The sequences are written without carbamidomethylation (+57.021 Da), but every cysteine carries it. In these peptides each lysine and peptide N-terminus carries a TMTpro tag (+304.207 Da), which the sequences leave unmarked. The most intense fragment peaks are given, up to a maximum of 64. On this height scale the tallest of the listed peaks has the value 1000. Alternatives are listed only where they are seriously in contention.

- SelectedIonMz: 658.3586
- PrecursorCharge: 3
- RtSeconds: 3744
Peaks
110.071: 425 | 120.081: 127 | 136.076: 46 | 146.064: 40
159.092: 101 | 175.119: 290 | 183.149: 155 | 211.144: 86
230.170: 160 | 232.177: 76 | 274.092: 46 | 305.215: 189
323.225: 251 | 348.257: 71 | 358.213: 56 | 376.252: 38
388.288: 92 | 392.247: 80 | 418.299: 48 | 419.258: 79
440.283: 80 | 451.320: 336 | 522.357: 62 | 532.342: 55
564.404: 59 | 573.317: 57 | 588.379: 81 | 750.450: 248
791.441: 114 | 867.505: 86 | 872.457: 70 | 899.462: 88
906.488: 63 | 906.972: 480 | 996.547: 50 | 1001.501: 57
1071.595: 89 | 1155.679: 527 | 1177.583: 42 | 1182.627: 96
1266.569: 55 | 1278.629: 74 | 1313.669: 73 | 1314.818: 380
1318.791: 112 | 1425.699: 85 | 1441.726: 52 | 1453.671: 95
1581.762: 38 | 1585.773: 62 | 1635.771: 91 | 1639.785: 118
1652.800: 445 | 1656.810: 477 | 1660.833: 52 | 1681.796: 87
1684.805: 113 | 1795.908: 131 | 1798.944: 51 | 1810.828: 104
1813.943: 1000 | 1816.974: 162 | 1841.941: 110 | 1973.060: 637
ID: NLQMWEEMKR
Posterior probability: 90%
Formula: C74[13C]14H143N19[15N]4O23S2
Calculated mass: 1972.0520 Da
Precursor mass error: +1.0 ppm
Intensity explained: 19%
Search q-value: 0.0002
Order taken from the database: E7-K9
Peaks accounted for: imm. W 159.092, y1 175.119, tag ion 305.215, b1 419.258, b2 532.342, b4 791.441, y4 867.505, y5 996.547, y6 1182.627, y7 1313.669, y8 1441.726, b9 1798.944, precursor 1973.060

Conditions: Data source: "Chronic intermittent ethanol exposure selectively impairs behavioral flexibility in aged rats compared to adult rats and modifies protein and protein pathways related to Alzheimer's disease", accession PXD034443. The sample derives from Rattus norvegicus. Experimental condition: material: hippocampus; time: aged (70 weeks old at start); tmt mix: ethanol gavage and water gavage rats; fraction: 11. The protease here was trypsin. Instrument of acquisition: Q Exactive HF.